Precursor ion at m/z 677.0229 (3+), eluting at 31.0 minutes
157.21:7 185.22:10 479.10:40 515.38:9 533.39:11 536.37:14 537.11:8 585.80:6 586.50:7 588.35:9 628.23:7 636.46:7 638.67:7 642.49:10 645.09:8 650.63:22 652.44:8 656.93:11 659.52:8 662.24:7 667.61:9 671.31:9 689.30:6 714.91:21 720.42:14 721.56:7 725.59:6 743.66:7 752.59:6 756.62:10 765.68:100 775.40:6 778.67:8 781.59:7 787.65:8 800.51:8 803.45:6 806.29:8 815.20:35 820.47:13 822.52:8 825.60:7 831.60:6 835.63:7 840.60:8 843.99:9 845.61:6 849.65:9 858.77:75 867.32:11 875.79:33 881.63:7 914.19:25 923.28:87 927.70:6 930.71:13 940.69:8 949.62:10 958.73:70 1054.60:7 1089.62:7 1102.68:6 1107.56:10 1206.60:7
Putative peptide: IAESVTEEVDGIRDLQVR (almost certain, 99%)
Precursor error: -0.9 ppm | Matched intensity: 59% | Order not fixed by the main ion series: G11-D14, L15-R18
Identified fragments:
* 515.38 = y4
* 479.10 = y8²⁺
* 536.37 = y9²⁺
* 585.80 = y10²⁺
* 650.63 = y11²⁺
* 714.91 = y12²⁺
* 765.68 = y13²⁺
* 815.20 = y14²⁺
* 858.77 = y15²⁺
* 923.28 = y16²⁺
* 958.73 = y17²⁺
* 185.22 = b2
* 881.63 = y7-H2O
* 1054.60 = y9-NH3
* 756.62 = y13-H2O²⁺
* 849.65 = y15-H2O²⁺
* 914.19 = y16-H2O²⁺
* 949.62 = y17-H2O²⁺
* 671.31 = p-H2O³⁺

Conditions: Recorded for this sample: run type: fraction series; organism: Candidatus Nanohaloarchaeum antarcticus with Halorubrum lacusprofundi (enrichment co-culture); material: cells (whole cell protein extract); extract: SDS-PAGE gel slice, in-gel trypsin digest; fraction: gel slice 52-95 kDa. Digestion enzyme: trypsin. The experiment used Orbitrap Fusion Lumos as its mass spectrometer. Fragments were measured at unit resolution, so match them within 0.5 m/z.